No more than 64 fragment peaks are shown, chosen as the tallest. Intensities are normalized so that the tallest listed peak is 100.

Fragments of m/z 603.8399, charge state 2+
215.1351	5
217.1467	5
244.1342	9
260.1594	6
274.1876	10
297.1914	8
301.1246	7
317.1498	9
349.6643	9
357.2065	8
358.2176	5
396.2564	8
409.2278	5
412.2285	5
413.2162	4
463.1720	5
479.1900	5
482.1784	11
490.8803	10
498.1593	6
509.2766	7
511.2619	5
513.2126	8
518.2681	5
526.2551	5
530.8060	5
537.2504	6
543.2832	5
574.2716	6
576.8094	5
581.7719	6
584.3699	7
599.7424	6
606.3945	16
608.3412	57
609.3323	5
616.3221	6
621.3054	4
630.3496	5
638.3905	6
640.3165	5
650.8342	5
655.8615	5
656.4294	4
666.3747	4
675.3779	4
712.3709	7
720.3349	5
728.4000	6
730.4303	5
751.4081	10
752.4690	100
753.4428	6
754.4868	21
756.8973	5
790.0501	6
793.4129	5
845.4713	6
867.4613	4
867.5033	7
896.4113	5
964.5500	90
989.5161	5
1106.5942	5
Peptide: LEPDPAKVPIGA (0.70); LEPDPAKVPLGA (0.30)
The sequence fits with Ile and with Leu.
Observed mass: 1205.665 Da
Fragment ions, taking the likeliest candidate: 260.1594 -> y3+, 357.2065 -> y4+, 584.3699 -> y6+, 752.4690 -> y8+, 867.5033 -> y9+, 964.5500 -> y10+, 751.4081 -> b7+, 530.8060 -> b10++, 638.3905 -> y7-NH3+, 215.1351 -> a2+, 297.1914 -> PAK internal, 509.2766 -> PDPAK internal, 606.3945 -> PAKVPI internal, 608.3412 -> PDPAKV internal

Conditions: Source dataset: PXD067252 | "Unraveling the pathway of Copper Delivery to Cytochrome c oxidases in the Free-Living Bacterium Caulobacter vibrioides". Sample origin: Caulobacter vibrioides NA1000. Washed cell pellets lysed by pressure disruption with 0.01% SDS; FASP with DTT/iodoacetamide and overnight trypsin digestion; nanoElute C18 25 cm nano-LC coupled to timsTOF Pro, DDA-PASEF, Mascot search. The sample: strain: NA1000; material: whole cells. The sample was digested using trypsin. Note that the instrument was timsTOF Pro.